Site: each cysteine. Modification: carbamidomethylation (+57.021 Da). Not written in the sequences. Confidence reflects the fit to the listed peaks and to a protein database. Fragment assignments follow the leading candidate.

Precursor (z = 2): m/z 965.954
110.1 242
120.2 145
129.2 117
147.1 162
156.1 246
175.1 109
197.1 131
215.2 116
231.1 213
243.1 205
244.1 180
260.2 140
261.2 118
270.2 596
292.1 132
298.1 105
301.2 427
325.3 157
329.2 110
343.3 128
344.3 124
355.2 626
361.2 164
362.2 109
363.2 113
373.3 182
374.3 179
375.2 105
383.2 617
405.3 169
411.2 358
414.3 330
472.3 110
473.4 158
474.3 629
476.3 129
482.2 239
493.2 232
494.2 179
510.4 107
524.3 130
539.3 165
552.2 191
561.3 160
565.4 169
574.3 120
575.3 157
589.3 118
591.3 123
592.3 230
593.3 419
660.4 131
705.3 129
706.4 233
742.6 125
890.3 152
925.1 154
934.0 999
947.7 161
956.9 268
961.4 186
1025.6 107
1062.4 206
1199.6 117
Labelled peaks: 175.1 (y1 +R), 361.2 (y3 +GE), 474.3 (y4 +I), 589.3 (y5 +D), 660.4 (y6 +A), 1025.6 (y9 +AM(+15.99)F), 270.2 (b3 +(+26.02)-AGD), 383.2 (b4 +I), 482.2 (b5 +V), 539.3 (b6 +G), 343.3 (y3-H2O), 355.2 (a4), 956.9 (precursor-H2O²⁺), 110.1 (imm. H), 120.2 (imm. F)
Top hit: (+26.02)-AGDIVGEHTAM(+15.99)FADIGER
Match confidence: 0.85
Mods: an acetaldehyde adduct on the N-terminus and oxidation on M11 | Theoretical neutral mass: 1929.8891 Da | Explained intensity: 32% | Backbone bonds with an ion: 10 of 17 | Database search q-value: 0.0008 | Residues whose order the peaks leave open: A1-D3, E7-T9, A10-F12, G16-E17

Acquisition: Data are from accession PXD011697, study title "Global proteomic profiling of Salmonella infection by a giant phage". Material from Salmonella phage SPN3US was analysed. Sample conditions: material: cells; medium: M9CA medium with glucose. Peptides were generated by digestion with trypsin. Spectra from Orbitrap Fusion Lumos. Low-resolution MS/MS; allow 0.5 m/z on fragment masses.